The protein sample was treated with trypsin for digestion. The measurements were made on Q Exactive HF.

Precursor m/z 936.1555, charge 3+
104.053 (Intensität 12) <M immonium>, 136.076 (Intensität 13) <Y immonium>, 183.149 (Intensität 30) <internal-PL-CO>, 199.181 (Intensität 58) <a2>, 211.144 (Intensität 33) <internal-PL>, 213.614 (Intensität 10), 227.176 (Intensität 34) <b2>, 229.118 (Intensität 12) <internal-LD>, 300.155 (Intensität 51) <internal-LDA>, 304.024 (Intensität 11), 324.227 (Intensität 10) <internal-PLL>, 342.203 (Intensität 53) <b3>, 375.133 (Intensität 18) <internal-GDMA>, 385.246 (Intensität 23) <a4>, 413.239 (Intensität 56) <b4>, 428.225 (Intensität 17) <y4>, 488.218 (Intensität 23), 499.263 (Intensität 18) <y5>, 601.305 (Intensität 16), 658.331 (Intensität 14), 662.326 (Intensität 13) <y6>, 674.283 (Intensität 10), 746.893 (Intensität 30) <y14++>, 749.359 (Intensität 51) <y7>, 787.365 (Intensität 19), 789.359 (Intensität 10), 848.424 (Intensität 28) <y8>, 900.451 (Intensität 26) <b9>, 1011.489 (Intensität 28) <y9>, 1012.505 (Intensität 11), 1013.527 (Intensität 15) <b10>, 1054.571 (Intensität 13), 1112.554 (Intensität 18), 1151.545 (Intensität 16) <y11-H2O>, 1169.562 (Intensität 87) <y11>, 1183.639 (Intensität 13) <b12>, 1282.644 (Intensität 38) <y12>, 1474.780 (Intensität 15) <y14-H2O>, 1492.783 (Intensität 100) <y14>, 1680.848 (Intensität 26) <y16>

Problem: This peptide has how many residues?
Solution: 27 amino acid residues.

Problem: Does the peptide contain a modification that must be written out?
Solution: No, there is none to report.

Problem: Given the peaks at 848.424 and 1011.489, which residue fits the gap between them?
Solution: The spacing of 163.065 matches tyrosine (Y), whose residue mass is 163.063.

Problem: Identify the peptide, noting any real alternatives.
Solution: ILDAIGDMALLGMPLLGTYVSYAGSHK
ID confidence: 99%